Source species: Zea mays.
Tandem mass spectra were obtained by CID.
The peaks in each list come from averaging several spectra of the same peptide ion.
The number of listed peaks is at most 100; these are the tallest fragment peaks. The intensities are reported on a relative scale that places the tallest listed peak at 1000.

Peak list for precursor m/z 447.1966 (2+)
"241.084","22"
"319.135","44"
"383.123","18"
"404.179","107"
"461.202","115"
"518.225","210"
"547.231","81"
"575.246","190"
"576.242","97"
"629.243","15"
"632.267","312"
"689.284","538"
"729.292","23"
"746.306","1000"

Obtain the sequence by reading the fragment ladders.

A neutral mass of 892.379 Da follows from the precursor at m/z 447.1966 with charge 2+.

y-ion series, C-terminus onward, starting at 19.018 (water plus a proton):
y? 404.179: +385.161 = an unread stretch
y? 461.202: +57.023 = G
y? 518.225: +57.023 = G
y? 575.246: +57.021 = G
y? 632.267: +57.021 = G
y? 689.284: +57.017 = G
y? 746.306: +57.022 = G
Gap from the last y ion to MH+: 147.08 = F

From these steps alone: FGGGGGG[385.161].

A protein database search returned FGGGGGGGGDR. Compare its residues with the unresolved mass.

Gap 385.161 -> GGDR (385.171)
Total: 892.379 Da calculated, 892.379 Da from the precursor.

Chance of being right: 99%
Explained peaks:
y10	746.306
y9	689.284
y8	632.267
y6	518.225
y7	575.246
y5	461.202
y4	404.179
y7 M+1	576.242
b4	319.135